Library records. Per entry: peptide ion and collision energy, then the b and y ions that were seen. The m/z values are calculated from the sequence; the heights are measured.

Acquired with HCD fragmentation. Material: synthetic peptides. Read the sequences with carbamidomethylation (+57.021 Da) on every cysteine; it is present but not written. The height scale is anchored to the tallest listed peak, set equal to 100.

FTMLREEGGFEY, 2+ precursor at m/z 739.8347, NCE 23
649.298   100 b11++
1168.546   70 b10
182.081   41 y1
1297.588   39 b11
1021.477   33 b9
907.434   30 b7
311.124   29 y2
249.123   26 b2
584.776   26 b10++
1230.546   21 y10
964.456   15 b8
986.421   14 y8
1099.505   11 y9
572.235   10 y5
778.392   9 b6
511.242   9 b9++
458.192   8 y3
615.777   7 y10++
380.164   6 b3
493.248   4 b4
1331.594   4 y11
701.278   3 y6
515.214   3 y4
830.320   3 y7
666.300   2 y11++
454.221   1 b7++
482.731   1 b8++

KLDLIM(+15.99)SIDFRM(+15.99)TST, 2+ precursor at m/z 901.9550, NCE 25
758.350   100 y6
842.426   70 b14++
1045.560   70 b9
1220.529   57 y10
583.381   53 b5
357.213   49 b3
1073.493   34 y9
873.377   30 y7
730.417   28 b6
798.910   28 b13++
470.297   19 b4
930.533   17 b8
1446.697   17 y12
611.282   17 y5
1333.613   14 y11
1561.724   12 y13

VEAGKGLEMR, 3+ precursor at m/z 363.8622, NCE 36
605.308   100 y5
175.119   56 y1
306.159   39 y2
790.424   13 y7
548.286   12 y4
435.202   8 y3
300.155   8 b3
733.403   4 y6
367.205   4 y6++
485.272   4 b5
229.118   3 b2
395.716   3 y7++

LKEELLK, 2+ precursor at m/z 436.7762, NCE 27
631.366   100 y5
759.461   40 y6
380.234   37 y6++
613.356   21 b5
147.113   19 y1
242.186   12 b2
260.197   9 y2
502.324   8 y4
726.440   8 b6
373.281   7 y3
371.229   5 b3
500.271   4 b4

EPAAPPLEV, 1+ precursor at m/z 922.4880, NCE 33
554.318   100 y5
457.266   14 y4
227.103   2 b2
369.177   2 b4
247.129   2 y2
466.230   2 b5
298.140   1 b3
625.356   1 y6
360.213   1 y3
676.366   1 b7
805.409   1 b8
793.445   1 y8
563.282   1 b6
118.086   1 y1

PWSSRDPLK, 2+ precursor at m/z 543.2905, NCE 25
729.331   100 b6
357.250   94 y3
802.442   36 y7
147.113   22 y1
284.139   18 b2
939.468   18 b8
470.238   11 b8++
988.521   10 y8
494.764   9 y8++
260.197   4 y2
715.410   4 y6
371.171   2 b3
614.305   2 b5
826.384   1 b7
413.696   1 b7++
365.169   1 b6++
472.277   1 y4
628.378   1 y5
401.725   1 y7++

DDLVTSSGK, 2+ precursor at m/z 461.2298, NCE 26
479.246   100 y5
578.314   83 y6
691.398   42 y7
231.061   39 b2
344.145   35 b3
378.198   15 y4
443.214   11 b4
147.113   10 y1
291.166   8 y3
204.134   4 y2
346.203   2 y7++
806.425   2 y8

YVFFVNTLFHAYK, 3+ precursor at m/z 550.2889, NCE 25
693.864   100 y11++
263.139   31 b2
620.330   26 y10++
546.795   16 y9++
993.515   15 y8
743.398   14 y12++
665.341   11 y5
518.272   9 y4
879.472   8 y7
147.113   7 y1
778.425   6 y6
1092.584   6 y9
497.261   4 y8++
381.213   3 y3

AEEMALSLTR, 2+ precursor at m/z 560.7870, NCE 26
660.404   100 y6
920.487   92 y8
476.283   89 y4
201.087   85 b2
589.367   80 y5
791.444   71 y7
330.130   58 b3
389.251   20 y3
532.207   18 b5
276.167   14 y2
461.170   13 b4
645.291   7 b6
175.119   7 y1
460.747   6 y8++
732.323   2 b7
525.268   2 y9++
330.706   2 y6++
396.226   2 y7++
1049.530   2 y9

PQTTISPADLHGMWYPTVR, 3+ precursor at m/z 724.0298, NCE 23
972.985   100 y17++
226.119   48 b2
815.396   37 y14++
630.321   25 y10++
922.462   24 y16++
771.880   23 y13++
871.938   17 y15++
327.166   17 b3
1009.492   16 y8
581.299   13 b11++
911.447   12 b9
541.298   10 b5
821.430   9 y6
573.779   8 y9++
428.214   7 b4
609.809   7 b12++
472.288   7 y4
635.351   6 y5
675.330   6 b13++
1037.015   5 y18++
628.330   2 b6
952.471   2 y7
175.119   2 y1

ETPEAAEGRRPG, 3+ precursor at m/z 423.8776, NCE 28
520.268   100 y10++
471.741   51 y9++
407.220   42 y8++
271.662   15 y5++
371.701   5 y7++
231.098   4 b2
336.183   3 y6++
671.358   3 y6
173.092   2 y2
329.193   2 y3
570.791   1 y11++

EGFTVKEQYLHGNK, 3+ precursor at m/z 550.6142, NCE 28
558.793   100 y9++
658.852   88 y11++
455.236   72 y4
608.328   58 y10++
732.386   41 y12++
568.320   37 y5
318.177   36 y3
760.896   28 y13++
187.071   24 b2
228.122   23 y4++
752.365   20 b13++
147.113   17 y1
731.383   16 y6
541.761   16 b9++
366.195   13 y6++
284.664   12 y5++
494.746   11 y8++
430.225   9 y7++
988.485   8 y8
662.351   7 b6
334.140   7 b3
261.156   7 y2
859.442   6 y7
695.344   5 b12++
919.452   4 b8
435.187   4 b4
791.393   3 b7
131.081   3 y2++
666.833   3 b11++
1082.515   2 b9
460.230   2 b8++

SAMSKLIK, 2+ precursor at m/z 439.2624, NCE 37
588.408   100 y5
159.076   90 b2
147.113   78 y1
719.448   67 y6
260.197   50 y2
373.281   47 y3
618.328   24 b6
501.376   21 y4
360.228   17 y6++
395.746   11 y7++
290.117   10 b3
790.486   9 y7
377.149   8 b4
505.244   6 b5
294.708   4 y5++
731.412   2 b7